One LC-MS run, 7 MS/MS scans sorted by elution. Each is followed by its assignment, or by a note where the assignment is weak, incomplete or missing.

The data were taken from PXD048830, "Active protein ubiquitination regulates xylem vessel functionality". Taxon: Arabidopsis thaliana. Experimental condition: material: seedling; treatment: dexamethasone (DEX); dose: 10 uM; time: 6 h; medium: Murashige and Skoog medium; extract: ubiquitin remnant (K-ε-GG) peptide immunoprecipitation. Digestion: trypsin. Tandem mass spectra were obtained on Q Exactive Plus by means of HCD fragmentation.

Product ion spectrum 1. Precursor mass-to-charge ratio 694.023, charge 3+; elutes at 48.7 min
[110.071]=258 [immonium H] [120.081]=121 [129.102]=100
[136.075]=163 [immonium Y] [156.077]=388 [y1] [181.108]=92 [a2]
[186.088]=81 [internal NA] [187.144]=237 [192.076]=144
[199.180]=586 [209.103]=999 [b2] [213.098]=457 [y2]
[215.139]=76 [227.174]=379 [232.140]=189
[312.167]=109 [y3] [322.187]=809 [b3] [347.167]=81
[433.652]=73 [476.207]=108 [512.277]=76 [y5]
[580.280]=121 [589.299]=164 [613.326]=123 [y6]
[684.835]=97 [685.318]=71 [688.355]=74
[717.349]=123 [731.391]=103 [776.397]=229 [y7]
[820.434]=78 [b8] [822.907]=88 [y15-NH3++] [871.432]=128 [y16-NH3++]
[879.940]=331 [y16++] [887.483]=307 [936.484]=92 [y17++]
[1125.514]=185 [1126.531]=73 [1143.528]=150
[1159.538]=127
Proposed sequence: AHLPTSVNANGK[+114.0429]YTSLVGH
Certainty: 0.99
Mods: a diglycine remnant of ubiquitin on K12 | Bond coverage: 9 of 18 | Residues the ladder does not order: A1-H2, P4-N8, A9-K12, S15-L16

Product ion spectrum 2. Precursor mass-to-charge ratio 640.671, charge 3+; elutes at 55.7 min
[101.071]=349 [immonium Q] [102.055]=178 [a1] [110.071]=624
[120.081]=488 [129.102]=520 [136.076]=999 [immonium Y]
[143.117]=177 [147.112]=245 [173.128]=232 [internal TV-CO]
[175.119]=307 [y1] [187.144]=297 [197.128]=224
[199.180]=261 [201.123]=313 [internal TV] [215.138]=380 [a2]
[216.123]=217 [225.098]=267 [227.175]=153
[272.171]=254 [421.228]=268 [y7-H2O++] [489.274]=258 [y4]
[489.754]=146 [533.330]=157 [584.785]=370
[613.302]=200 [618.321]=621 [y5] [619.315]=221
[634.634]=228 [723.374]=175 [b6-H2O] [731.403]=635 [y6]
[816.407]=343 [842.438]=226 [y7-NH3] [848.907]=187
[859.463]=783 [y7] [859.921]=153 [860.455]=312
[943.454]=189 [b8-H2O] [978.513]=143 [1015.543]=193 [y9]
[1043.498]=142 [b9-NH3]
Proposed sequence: EIK[+114.0429]GAQYGVQLENTVR selected as M+1
Certainty: 0.90
Mods: a diglycine remnant of ubiquitin on K3 | Bond coverage: 6 of 15 | Residues the ladder does not order: E1-Y7, G8-V9, N13-V15

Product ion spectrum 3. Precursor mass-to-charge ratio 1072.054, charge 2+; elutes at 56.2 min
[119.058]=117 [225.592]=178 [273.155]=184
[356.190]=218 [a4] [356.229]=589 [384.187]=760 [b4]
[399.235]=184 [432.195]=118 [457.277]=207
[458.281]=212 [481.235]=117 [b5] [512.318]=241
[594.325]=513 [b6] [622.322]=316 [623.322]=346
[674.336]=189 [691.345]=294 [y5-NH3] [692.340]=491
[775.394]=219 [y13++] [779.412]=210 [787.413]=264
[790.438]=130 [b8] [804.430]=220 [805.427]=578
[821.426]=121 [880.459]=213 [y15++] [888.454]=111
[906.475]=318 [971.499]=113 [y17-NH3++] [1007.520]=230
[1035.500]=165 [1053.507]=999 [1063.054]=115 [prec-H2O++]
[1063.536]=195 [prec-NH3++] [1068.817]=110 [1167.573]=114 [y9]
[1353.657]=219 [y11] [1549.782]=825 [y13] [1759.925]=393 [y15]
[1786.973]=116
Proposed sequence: PSAQPLPVSVSDEKYANVK[+114.0429]
Certainty: 0.50
Competing matches: PSAQPLPVSVSDEK[+114.0429]YANVK (confidence 0.40)
From protein: Methionine aminotransferase BCAT4 (BCAT4, Q9LE06)

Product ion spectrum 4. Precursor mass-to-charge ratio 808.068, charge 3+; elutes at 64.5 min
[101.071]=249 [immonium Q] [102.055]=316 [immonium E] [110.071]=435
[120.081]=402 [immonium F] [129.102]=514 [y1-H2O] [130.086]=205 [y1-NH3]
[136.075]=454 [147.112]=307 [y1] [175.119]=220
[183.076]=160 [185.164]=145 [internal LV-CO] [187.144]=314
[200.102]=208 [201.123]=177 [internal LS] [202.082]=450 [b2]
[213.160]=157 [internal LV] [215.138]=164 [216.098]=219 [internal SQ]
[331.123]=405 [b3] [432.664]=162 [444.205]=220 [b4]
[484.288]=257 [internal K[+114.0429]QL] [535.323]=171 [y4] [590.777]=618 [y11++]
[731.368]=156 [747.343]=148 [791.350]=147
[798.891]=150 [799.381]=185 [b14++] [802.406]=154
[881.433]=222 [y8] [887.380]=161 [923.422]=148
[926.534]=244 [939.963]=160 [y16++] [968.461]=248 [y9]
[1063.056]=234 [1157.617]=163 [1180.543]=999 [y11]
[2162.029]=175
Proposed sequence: NSELVK[+114.0429]QLSQPDSGSSDIQFK selected as M+1
Certainty: 0.99
Mods: a diglycine remnant of ubiquitin on K6 | Bond coverage: 10 of 20 | Residues the ladder does not order: N1-S2, K6-Q10, P11-D12, S15-D17, I18-F20

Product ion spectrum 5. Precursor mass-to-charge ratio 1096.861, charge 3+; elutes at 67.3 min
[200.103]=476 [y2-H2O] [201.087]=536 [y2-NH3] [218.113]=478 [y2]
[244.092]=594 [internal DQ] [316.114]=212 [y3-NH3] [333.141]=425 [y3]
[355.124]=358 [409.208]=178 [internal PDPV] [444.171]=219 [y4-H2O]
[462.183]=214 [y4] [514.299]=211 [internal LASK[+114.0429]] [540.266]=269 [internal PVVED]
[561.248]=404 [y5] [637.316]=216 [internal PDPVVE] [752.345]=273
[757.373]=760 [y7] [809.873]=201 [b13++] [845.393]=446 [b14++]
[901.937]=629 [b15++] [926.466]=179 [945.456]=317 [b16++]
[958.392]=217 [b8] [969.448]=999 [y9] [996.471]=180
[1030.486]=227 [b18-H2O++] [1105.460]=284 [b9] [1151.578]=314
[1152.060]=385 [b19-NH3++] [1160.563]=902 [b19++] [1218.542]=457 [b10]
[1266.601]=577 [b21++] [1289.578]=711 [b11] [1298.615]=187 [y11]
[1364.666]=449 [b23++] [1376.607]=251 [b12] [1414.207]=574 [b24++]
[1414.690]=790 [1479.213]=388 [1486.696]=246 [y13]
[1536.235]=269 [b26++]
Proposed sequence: SPYQEHTDFLASK[+114.0429]ALSTSK[+114.0429]PDPVVEDQA
Certainty: 0.65

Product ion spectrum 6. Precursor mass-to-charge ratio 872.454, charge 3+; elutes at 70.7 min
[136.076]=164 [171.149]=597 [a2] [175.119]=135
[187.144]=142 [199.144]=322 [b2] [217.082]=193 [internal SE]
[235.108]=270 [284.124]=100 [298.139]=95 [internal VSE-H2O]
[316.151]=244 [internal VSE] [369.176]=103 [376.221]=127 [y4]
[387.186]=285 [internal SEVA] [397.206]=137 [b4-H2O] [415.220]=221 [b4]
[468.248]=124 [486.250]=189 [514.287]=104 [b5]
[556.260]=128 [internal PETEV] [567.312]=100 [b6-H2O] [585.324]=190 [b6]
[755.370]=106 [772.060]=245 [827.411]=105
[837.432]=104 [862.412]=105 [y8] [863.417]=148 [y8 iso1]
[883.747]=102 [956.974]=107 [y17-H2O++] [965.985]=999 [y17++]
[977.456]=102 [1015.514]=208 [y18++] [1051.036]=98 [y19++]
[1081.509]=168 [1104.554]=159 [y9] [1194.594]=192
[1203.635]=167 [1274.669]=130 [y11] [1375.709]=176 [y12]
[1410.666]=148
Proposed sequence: VVSEVAVPETEVTAVK[+114.0429]EEEVATGK selected as M+1
Certainty: 0.90
Mods: a diglycine remnant of ubiquitin on K16 | Bond coverage: 10 of 23 | Residues the ladder does not order: S3-E4, P8-V12, A14-V15, E17-V20, A21-K24

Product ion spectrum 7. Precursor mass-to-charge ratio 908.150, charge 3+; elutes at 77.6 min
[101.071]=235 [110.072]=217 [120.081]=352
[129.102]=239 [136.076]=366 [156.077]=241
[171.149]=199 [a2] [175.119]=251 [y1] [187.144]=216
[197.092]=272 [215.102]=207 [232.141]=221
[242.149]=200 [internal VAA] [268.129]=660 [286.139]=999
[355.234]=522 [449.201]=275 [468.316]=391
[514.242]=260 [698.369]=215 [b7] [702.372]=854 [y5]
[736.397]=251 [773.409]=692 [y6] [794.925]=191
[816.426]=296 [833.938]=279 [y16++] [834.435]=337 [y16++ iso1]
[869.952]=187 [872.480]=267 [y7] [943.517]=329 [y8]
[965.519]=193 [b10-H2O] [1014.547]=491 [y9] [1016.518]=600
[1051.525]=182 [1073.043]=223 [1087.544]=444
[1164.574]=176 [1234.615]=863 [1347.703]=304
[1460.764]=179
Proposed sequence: VVDPSSIVSVAPVGGENVAAVAPGMK[+114.0429]R selected as M+2
Certainty: 0.45
Competing matches: VVDPSSIVSVAPVGGEN[+0.9840]VAAVAPGMK[+114.0429]R selected as M+1 (confidence 0.45)